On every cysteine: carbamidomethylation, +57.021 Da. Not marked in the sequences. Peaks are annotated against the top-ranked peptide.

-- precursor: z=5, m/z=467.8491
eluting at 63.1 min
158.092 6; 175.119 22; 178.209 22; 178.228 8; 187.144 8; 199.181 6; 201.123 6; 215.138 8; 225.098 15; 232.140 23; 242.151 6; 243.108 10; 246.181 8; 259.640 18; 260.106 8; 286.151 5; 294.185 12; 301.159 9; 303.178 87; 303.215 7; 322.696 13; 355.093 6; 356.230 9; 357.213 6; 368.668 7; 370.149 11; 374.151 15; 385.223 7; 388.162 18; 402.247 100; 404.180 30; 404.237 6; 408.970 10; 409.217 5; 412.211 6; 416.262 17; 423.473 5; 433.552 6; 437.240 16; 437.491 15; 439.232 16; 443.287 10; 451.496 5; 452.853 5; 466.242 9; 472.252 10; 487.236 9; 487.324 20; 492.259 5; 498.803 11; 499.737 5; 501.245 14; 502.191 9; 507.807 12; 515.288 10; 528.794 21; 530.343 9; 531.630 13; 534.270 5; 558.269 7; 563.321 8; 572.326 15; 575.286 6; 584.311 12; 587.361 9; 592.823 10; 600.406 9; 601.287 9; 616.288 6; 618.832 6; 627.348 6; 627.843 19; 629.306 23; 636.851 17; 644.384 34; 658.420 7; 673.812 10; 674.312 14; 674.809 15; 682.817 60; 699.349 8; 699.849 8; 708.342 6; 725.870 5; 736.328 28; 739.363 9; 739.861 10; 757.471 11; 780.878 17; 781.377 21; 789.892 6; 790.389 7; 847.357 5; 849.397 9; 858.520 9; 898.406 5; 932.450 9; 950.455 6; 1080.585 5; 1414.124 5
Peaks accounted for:
ion	m/z
y1-NH3	158.092
y1	175.119
internal LT-CO	187.144
internal LT	215.138
internal SH	225.098
y2	232.140
internal LQ	242.151
y3-NH3	286.151
y3	303.178
y5++	322.696
internal LK[GG]	356.230
b3-H2O	370.149
y4-NH3	385.223
b3	388.162
y4	402.247
internal SHLQ	466.242
b4	501.245
b11-H2O++	616.288
b5	629.306
y5	644.384
b12-H2O++	673.812
b12-NH3++	674.312
b12-NH3++ M+1	674.809
b12++	682.817
b6-H2O	708.342
b13++	739.363
b13++ M+1	739.861
y6	757.471
b14-H2O++	780.878
b14-NH3++	781.377
b14++	789.892
b14++ M+1	790.389
y7	858.520
b8	898.406
Candidates:
* YSHLQPGDHLTDITLK[GG]VAGR, 99%
Chemical formula: C102H163N31O32; Explained intensity: 48%; Cleavages seen: 12 of 19; Protein match: Lysine--tRNA ligase (KARS1, Q15046); Protein positions: 112-131; Organism: Homo sapiens; Precursor neutral mass: 2334.209 Da; Order not shown by the fragments: Y1-H3, P6-D8, H9-D12

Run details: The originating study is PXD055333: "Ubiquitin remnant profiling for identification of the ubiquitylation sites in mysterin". Derived from Homo sapiens. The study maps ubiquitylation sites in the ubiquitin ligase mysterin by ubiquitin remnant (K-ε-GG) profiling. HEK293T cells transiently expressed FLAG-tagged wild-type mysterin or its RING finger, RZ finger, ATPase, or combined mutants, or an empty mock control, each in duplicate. Sample details: strain: HEK293T; material: cells; genotype: mysterin wild type overexpression; extract: K-ε-GG ubiquitin remnant peptide enrichment. Digestion enzyme: trypsin. MS/MS on Orbitrap Fusion Lumos, fragmentation by HCD.